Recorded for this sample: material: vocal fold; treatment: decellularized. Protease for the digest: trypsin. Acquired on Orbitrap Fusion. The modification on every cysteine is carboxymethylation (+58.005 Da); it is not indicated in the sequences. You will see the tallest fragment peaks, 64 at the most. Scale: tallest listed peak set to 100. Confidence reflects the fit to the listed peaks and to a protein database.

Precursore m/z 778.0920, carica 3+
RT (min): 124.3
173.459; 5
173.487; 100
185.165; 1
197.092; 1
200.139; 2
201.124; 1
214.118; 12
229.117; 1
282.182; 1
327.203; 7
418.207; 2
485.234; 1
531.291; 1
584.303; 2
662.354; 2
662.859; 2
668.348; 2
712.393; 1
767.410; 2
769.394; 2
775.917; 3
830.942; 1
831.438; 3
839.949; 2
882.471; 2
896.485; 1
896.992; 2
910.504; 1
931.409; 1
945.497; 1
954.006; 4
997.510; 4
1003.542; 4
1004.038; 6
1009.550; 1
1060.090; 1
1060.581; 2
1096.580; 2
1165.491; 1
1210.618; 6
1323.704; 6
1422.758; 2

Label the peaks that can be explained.
b2-NH3	197.092
b2	214.118
b3	327.203
y3	418.207
internal DLQQ	485.234
y4	531.291
y11 2+	662.354
y11 2+ isotope	662.859
y5	668.348
y13-NH3 2+	767.410
y6	769.394
y13 2+	775.917
y14-H2O 2+	830.942
y14-NH3 2+	831.438
y14 2+	839.949
y7	882.471
y15 2+	896.485
y15 2+ isotope	896.992
b8	910.504
y16-NH3 2+	945.497
y16 2+	954.006
y8	997.510
y17 2+	1003.542
y17 2+ isotope	1004.038
b9	1009.550
y18 2+	1060.090
y9	1096.580
y10	1210.618
y11	1323.704
y12	1422.758

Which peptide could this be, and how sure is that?
#1 VNIVDLQQVINVDLTHIENR, probability 99%

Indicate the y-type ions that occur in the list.
y3, y4, y5, y6, y7, y8, y9, y10, y11, y12, y13, y14, y15, y16, y17 and y18.

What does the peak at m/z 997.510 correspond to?
Ion y8 is the peak at m/z 997.510: the last 8 residues (DLTHIENR), charge 1+.